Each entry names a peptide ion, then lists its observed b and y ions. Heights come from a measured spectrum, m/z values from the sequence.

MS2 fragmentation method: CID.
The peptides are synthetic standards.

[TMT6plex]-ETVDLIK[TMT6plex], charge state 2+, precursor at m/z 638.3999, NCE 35
> 359.213  19 = b1
> 376.276  43 = y1
> 459.297  6 = y6(2+)
> 460.260  13 = b2
> 489.360  46 = y2
> 559.329  56 = b3
> 602.444  90 = y3
> 674.356  100 = b4
> 717.471  25 = y4
> 787.440  24 = b5
> 816.539  11 = y5
> 900.524  25 = b6
> 917.587  24 = y6

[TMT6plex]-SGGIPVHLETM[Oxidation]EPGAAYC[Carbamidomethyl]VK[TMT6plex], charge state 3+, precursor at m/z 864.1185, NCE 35
> 376.276  12 = y1
> 431.245  5 = b3
> 439.258  26 = b7(2+)
> 475.344  7 = y2
> 495.800  15 = b8(2+)
> 544.329  23 = b4
> 547.797  17 = y8(2+)
> 560.322  17 = b9(2+)
> 610.845  16 = b10(2+)
> 612.318  3 = y9(2+)
> 635.375  16 = y3
> 641.382  2 = b5
> 684.363  18 = b11(2+)
> 685.836  4 = y10(2+)
> 736.360  2 = y11(2+)
> 740.450  37 = b6
> 748.884  100 = b12(2+)
> 797.411  4 = b13(2+)
> 798.438  29 = y4
> 800.881  10 = y12(2+)
> 825.922  15 = b14(2+)
> 869.475  13 = y5
> 877.509  12 = b7
> 896.959  20 = b16(2+)
> 925.953  7 = y14(2+)
> 940.512  6 = y6
> 978.490  10 = b17(2+)
> 990.593  7 = b8
> 997.534  8 = y7
> 1024.013  7 = y16(2+)
> 1058.506  5 = b18(2+)
> 1080.555  1 = y17(2+)
> 1094.587  91 = y8
> 1108.040  9 = b19(2+)
> 1109.066  4 = y18(2+)
> 1119.636  6 = b9
> 1137.577  1 = y19(2+)
> 1220.684  1 = b10
> 1223.629  12 = y9
> 1367.719  1 = b11
> 1370.665  5 = y10
> 1471.712  5 = y11
> 1496.762  6 = b12
> 1600.755  3 = y12

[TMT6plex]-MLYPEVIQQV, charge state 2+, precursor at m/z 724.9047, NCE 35
> 246.145  13 = y2
> 361.211  3 = b1
> 374.203  18 = y3
> 474.295  12 = b2
> 487.287  19 = y4
> 586.356  8 = y5
> 637.358  68 = b3
> 812.451  44 = y7
> 863.453  18 = b5
> 962.522  83 = b6
> 975.515  9 = y8
> 1075.606  100 = b7
> 1088.599  1 = y9
> 1203.665  52 = b8

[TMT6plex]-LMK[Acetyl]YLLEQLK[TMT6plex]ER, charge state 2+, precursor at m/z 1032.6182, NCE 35
> 343.254  27 = b1
> 474.295  29 = b2
> 516.306  2 = y6(2+)
> 572.848  3 = y7(2+)
> 629.390  5 = y8(2+)
> 644.400  75 = b3
> 645.870  33 = b8(2+)
> 661.419  22 = y3
> 702.412  3 = b9(2+)
> 710.922  3 = y9(2+)
> 774.503  52 = y4
> 795.974  5 = y10(2+)
> 807.464  74 = b4
> 861.495  26 = y11(2+)
> 881.041  34 = b10(2+)
> 902.562  82 = y5
> 920.548  100 = b5
> 945.562  57 = b11(2+)
> 1033.632  7 = b6
> 1144.689  53 = y7
> 1162.674  49 = b7
> 1257.773  46 = y8
> 1290.733  18 = b8
> 1403.817  12 = b9
> 1420.836  60 = y9
> 1590.942  26 = y10
> 1721.982  27 = y11
> 1761.075  4 = b10
> 1890.117  19 = b11

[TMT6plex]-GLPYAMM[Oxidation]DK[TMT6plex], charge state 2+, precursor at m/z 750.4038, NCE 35
> 287.192  29 = b1
> 376.276  100 = y1
> 400.276  91 = b2
> 491.303  8 = y2
> 497.328  2 = b3
> 550.770  8 = y7(2+)
> 607.312  4 = y8(2+)
> 638.338  6 = y3
> 660.392  16 = b4
> 731.429  17 = b5
> 769.379  8 = y4
> 840.416  11 = y5
> 862.469  14 = b6
> 1003.479  6 = y6
> 1009.505  4 = b7
> 1100.532  91 = y7
> 1124.532  57 = b8
> 1213.616  3 = y8